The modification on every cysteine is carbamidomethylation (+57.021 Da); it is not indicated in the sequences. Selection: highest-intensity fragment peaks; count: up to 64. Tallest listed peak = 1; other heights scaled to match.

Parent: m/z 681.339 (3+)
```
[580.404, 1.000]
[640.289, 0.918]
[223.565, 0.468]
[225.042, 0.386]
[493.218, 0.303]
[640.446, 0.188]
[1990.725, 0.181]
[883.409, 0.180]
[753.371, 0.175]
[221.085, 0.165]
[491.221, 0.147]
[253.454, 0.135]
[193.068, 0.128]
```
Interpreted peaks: {"493.218": "y4", "640.289": "y5 +F", "753.371": "y6 +I"}
Best hit: TDQQFIDKLAEIFGTCR
ID confidence: weak
Measured neutral mass: 2040.995 Da

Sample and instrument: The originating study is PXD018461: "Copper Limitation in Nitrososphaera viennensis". In terms of species, the sample is from Nitrososphaera viennensis EN76. Conditions of this sample: strain: EN76; material: cells; treatment: copper limitation (TETA chelator); time: 13 days; extract: TRIzol protein extract. Proteolytic enzyme: trypsin. The data come from Q Exactive Plus. Charge deconvolution was applied to those fragments whose charge was readable.